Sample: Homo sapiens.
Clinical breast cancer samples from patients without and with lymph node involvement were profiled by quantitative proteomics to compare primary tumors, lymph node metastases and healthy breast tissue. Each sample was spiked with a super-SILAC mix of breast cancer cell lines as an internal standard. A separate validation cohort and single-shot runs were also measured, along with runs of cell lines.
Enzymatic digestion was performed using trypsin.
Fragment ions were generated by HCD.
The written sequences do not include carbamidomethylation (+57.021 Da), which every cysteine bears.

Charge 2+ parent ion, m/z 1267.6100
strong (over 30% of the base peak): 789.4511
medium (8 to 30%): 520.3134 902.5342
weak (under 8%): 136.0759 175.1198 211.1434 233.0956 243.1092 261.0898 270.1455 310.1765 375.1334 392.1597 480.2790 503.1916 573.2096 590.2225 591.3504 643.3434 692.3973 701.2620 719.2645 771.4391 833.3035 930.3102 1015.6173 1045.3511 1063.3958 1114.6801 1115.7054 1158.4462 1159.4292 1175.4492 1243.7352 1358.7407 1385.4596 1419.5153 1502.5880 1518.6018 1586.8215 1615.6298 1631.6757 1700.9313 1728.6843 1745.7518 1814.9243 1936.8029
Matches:
#1 MENQSENNDIDEVIIPTAPLYK selected as M+1 0.90
PTMs: none
Elemental formula: C109H173N27O40S
Source protein: Tumor susceptibility gene 101 protein (TSG101, Q99816)
Location: 305-326
Taxon: Homo sapiens
Residues the ladder does not order: M1-E2, N8-I10, P19-L20, Y21-K22
Peaks accounted for: immonium Y (136.0759) | IP internal (211.1434) | a(2) (233.0956) | NQ internal (243.1092) | b(2) (261.0898) | PTA internal (270.1455) | y(2) (310.1765) | b(3) (375.1334) | PTAPL internal (480.2790) | b(4) (503.1916) | y(4) (520.3134) | b(5) (590.2225) | y(5) (591.3504) | PTAPLY internal (643.3434) | y(6) (692.3973) | b(6)-H2O (701.2620) | b(6) (719.2645) | y(7)-H2O (771.4391) | y(7) (789.4511) | b(7) (833.3035) | y(8) (902.5342) | y(9) (1015.6173) | b(9)-NH3 (1045.3511) | y(10) (1114.6801) | b(10)-NH3 (1158.4462) | b(10) (1175.4492) | y(11) (1243.7352) | y(12) (1358.7407) | b(12) (1419.5153) | b(13) (1518.6018) | b(14) (1631.6757)